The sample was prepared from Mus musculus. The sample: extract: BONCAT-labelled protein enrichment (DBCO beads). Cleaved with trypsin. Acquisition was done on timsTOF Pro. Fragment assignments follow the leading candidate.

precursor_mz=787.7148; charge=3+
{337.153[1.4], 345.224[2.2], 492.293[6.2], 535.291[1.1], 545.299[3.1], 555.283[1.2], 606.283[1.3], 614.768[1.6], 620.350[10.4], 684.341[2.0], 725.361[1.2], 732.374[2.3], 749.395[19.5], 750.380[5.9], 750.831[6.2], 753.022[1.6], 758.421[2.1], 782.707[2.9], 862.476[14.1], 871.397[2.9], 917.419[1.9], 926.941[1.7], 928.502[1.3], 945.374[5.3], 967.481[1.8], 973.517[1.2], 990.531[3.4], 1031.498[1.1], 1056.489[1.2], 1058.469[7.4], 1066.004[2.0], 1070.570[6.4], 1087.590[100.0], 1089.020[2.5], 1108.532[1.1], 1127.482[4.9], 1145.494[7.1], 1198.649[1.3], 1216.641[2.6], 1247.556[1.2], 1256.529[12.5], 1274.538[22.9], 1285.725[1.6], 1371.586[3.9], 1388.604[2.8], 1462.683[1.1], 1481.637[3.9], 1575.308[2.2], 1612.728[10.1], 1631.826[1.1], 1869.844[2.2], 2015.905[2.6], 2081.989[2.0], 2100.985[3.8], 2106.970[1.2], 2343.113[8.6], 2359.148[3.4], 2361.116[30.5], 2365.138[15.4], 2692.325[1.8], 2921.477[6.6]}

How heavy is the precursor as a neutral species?
(m/z − 1.00728) × 3 = 2360.123 Da.

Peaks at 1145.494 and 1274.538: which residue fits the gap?
Gap 129.044: glutamate (E), residue mass 129.043.

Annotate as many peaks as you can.
345.224: y(3) +LGR | 492.293: y(4) +F | 620.350: y(5) +Q | 749.395: y(6) +E | 862.476: y(7) +L | 990.531: y(8) +Q | 1087.590: y(9) +P | 1216.641: y(10) +E | 2100.985: y(17) | 945.374: b(7) | 1058.469: b(8) +L | 1145.494: b(9) +S | 1274.538: b(10) +E | 1371.586: b(11) +P | 1612.728: b(13) +QL | 871.397: b(14) 2+ +E | 1869.844: b(15) +Q | 732.374: y(6)-NH3 | 973.517: y(8)-NH3 | 1070.570: y(9)-NH3 | 535.291: y(9)-H2O 2+ | 1127.482: b(9)-H2O | 1256.529: b(10)-H2O | 1481.637: b(12)-H2O | 1056.489: b(17)-H2O 2+ | 2361.116: prec

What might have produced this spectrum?
FLEEHEC(cam)LSEPQLEQFLGR, 99%

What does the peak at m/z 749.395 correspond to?
m/z 749.395 is y(6): the last 6 residues (EQFLGR), charge 1+.